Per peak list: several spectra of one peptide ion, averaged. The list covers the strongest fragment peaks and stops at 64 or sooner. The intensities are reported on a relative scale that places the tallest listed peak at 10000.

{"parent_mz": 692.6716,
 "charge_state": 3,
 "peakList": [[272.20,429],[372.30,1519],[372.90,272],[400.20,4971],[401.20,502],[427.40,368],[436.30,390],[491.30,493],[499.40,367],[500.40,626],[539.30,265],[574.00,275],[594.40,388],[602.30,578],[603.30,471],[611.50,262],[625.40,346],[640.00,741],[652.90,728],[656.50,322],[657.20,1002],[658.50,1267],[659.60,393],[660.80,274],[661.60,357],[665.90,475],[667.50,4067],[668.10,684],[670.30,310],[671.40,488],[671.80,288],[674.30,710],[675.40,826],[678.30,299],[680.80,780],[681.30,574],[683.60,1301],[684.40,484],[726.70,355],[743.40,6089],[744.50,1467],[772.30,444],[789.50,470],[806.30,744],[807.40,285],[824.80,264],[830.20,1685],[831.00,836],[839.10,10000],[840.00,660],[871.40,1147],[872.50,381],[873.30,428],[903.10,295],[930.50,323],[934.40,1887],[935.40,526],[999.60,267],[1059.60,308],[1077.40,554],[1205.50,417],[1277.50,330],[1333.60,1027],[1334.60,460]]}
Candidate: TGLQPQM[Oxidation]TGFQQPM[Oxidation]VPQR [high, 99%]
Mods: oxidation on M7 and oxidation on M14
Theoretical neutral mass: 2074.9928 Da
Share of listed intensity explained: 64%
Protein: Actin cytoskeleton-regulatory complex protein pan1 (pan1, Q10172)
Organism: Schizosaccharomyces pombe
Ion assignments: 272.20 b3, 372.30 y6²⁺ or a4, 400.20 y3 or b4, 436.30 y7²⁺, 499.40 y4, 539.30 b10²⁺, 574.00 y9²⁺, 602.30 y10²⁺, 625.40 b6, 652.90 y11²⁺, 658.50 b12-H2O²⁺, 667.50 b12²⁺, 743.40 y6, 744.50 y6 iso1, 772.30 b7, 789.50 b14²⁺, 839.10 y14²⁺ or b15²⁺, 871.40 y7, 872.50 y7 iso1, 873.30 b8, 903.10 y15²⁺, 930.50 b9, 999.60 y8, 1077.40 b10, 1205.50 b11, 1333.60 b12, 1334.60 b12 iso1

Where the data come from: The sample analysed here came from Schizosaccharomyces pombe. For these spectra the fragmentation method was CID. Fragments were measured at unit resolution, so match them within 0.5 m/z.